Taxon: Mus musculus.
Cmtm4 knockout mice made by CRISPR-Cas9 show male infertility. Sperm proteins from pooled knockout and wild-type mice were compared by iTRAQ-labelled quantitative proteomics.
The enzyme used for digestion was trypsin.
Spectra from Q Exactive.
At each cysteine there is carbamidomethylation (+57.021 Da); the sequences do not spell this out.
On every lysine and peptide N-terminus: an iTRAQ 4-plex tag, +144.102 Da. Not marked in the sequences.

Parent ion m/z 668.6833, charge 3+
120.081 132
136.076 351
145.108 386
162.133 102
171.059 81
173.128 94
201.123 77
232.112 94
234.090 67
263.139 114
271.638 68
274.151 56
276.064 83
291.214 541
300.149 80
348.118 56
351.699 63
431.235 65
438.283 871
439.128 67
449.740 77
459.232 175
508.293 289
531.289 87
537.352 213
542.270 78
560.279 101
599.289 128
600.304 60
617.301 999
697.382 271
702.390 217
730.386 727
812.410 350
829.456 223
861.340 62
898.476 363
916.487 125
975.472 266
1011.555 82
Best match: EGQTGIVSLYDCVFK 99%
Modified residues: only the fixed ones; Calculated mass: 2003.0277 Da; Error: +0.2 ppm; Matched intensity: 84%; Cleavages seen: 13 of 14; Protein's organism: Mus musculus; Measured neutral mass: 2003.028 Da
Assignments: y_1 (291.214) | y_2 (438.283) | y_3 (537.352) | y_4 (697.382) | y_5 (812.410) | y_6 (975.472) | b_1 (274.151) | b_3 (459.232) | b_4 (560.279) | b_5 (617.301) | b_6 (730.386) | b_7 (829.456) | b_8 (916.487) | b_4-H2O (542.270) | b_5-H2O (599.289) | b_8-H2O (898.476) | b_9-H2O (1011.555) | a_3 (431.235) | a_6 (702.390) | internal-SL-CO (173.128) | internal-SL (201.123) | internal-DC (276.064) | internal-YDC (439.128) | immonium F (120.081) | immonium Y (136.076) | whole tag (145.108)